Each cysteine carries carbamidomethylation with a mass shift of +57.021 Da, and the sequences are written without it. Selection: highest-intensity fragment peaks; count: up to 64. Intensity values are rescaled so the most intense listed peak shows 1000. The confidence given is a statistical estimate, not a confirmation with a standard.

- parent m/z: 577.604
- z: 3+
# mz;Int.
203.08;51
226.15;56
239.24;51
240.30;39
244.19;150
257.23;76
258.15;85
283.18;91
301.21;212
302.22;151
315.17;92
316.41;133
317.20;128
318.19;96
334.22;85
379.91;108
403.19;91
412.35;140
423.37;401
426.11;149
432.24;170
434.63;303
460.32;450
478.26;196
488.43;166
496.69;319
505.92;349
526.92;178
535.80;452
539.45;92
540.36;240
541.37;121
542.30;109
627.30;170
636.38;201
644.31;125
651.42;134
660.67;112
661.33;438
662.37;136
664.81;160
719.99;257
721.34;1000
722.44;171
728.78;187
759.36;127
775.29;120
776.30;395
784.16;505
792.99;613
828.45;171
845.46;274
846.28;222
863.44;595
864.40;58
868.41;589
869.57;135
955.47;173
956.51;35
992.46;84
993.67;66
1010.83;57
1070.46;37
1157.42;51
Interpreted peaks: 403.19 y3 +QQK, 460.32 y4 +G, 661.33 y6 +SN, 776.30 y7 +D, 863.44 y8 +S, 432.24 y8++, 505.92 y9++ +F, 244.19 b4++, 721.34 b6 +AY, 868.41 b7 +F, 434.63 b7++, 955.47 b8 +S, 478.26 b8++, 1070.46 b9 +D, 535.80 b9++, 1157.42 b10 +S, 636.38 b11++ +N, 792.99 b14++ +GQQ, 258.15 y2-NH3, 644.31 y6-NH3, 759.36 y7-NH3, 423.37 y8-H2O++, 992.46 y9-H2O, 239.24 b2-H2O, 540.36 b5-H2O, 526.92 b9-H2O++, 627.30 b11-H2O++, 719.99 b13-H2O++, 728.78 b13++ or y13-H2O++, 662.37 y6 isotope, 722.44 b6 isotope, 864.40 y8 isotope, 869.57 b7 isotope, 956.51 b8 isotope
Shortlist:
  KQETAYFSDSNGQQK (99%)
Modified residues: none; Chemical formula: C73H111N21O28; Calculated mass: 1729.7907 Da; Intensity explained: 67%; Bond coverage: 9 of 14; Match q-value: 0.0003

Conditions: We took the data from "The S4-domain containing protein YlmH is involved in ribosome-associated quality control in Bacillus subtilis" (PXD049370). The material is from Bacillus subtilis subsp. subtilis str. 168. Sample conditions: strain: 168; material: cells; medium: LB; extract: anti-FLAG affinity pull-down, in-gel tryptic digest. Proteolysis: trypsin. What were the spectra measured on? Q Exactive Plus. Fragment masses are of low resolution, good to about 0.5 m/z.